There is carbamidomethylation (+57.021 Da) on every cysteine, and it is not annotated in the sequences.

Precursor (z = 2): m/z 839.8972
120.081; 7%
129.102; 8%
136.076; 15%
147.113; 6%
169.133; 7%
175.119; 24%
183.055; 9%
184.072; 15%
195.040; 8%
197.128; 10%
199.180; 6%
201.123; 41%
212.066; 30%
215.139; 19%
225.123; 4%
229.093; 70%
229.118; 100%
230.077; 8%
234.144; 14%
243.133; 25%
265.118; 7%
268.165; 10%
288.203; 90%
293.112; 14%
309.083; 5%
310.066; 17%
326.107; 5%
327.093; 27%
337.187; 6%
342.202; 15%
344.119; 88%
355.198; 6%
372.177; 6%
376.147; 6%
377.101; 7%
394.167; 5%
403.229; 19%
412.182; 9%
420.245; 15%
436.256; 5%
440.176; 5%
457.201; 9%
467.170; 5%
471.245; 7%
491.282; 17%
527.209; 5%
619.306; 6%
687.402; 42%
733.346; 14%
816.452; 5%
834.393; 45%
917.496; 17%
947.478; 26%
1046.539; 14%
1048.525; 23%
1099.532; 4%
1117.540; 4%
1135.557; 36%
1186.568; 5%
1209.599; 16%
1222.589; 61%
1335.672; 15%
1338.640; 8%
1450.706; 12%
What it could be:
- NNDLSSTITNTDDLR [99%]
Modified residues: none; Calculated monoisotopic mass: 1677.7806 Da; Mass error: -0.4 ppm; Share of listed intensity explained: 67%; Protein: Golgin subfamily A member 2-like (LOC118273377, A0A2H1W370); Position in protein: 79-93; Species: Spodoptera frugiperda; Precursor neutral mass: 1677.780 Da
Peak assignments: y1 at 175.12; y2 at 288.20; y3 at 403.23; y5 at 619.31; y6 at 733.35; y7 at 834.39; y8 at 947.48; y9 at 1048.53; y10 at 1135.56; y11 at 1222.59; y12 at 1335.67; y13 at 1450.71; b2 at 229.09; b3 at 344.12; b4 at 457.20; y10-H2O at 1117.54; b2-NH3 at 212.07; b3-H2O at 326.11; b3-NH3 at 327.09; b4-NH3 at 440.18; b5-NH3 at 527.21; int. TI-H2O at 197.13; int. LS at 201.12; int. TI at 215.14; int. DL at 229.12; int. ND at 230.08

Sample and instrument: Species in the dataset: Spodoptera frugiperda and Trichoplusia ni. The sample: strain: Sf21; material: cells; extract: tryptic peptides, high pH reversed-phase prefractionated; method: MaxQuant Andromeda peak list, HCD FTMS. The digesting enzyme was trypsin. These are deconvoluted peaks, so an ion of higher charge, the precursor included, can appear at its 1+ m/z.